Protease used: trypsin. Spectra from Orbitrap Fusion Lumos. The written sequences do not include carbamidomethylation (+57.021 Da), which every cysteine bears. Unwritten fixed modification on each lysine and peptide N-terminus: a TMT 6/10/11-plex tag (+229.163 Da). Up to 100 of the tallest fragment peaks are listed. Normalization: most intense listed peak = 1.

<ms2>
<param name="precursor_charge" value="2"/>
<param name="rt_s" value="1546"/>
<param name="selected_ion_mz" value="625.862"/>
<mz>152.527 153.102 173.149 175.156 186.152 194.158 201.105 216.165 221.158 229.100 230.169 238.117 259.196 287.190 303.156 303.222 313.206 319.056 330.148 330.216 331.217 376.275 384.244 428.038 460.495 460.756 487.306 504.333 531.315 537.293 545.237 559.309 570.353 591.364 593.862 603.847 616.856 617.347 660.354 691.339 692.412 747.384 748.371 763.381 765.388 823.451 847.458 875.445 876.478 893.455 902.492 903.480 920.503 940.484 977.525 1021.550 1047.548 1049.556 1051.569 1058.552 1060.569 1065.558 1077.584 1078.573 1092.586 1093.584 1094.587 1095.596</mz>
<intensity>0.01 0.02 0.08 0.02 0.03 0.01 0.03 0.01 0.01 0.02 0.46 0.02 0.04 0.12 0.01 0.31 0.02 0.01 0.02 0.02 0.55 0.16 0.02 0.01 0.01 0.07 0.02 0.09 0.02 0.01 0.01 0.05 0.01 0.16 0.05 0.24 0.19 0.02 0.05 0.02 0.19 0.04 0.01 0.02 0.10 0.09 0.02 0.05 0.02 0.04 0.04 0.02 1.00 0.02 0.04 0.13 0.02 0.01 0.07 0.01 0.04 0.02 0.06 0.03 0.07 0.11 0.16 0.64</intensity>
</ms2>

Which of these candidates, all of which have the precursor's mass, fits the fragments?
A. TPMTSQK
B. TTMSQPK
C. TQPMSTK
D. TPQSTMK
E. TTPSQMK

A

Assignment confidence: 0.99
Identified fragments:
- 201.11: internal PM-CO
- 229.10: internal PM
- 230.17: whole tag
- 303.22: a1
- 330.15: internal PMT
- 331.22: b1
- 376.28: y1
- 460.76: y6 2+
- 487.31: y2-NH3
- 504.33: y2
- 531.32: a3
- 545.24: internal PMTSQ
- 559.31: b3
- 591.36: y3
- 616.86: prec-H2O 2+
- 617.35: prec-NH3 2+
- 660.35: b4
- 692.41: y4
- 747.38: b5
- 823.45: y5
- 875.45: b6
- 902.49: y6-H2O
- 903.48: y6-NH3
- 920.50: y6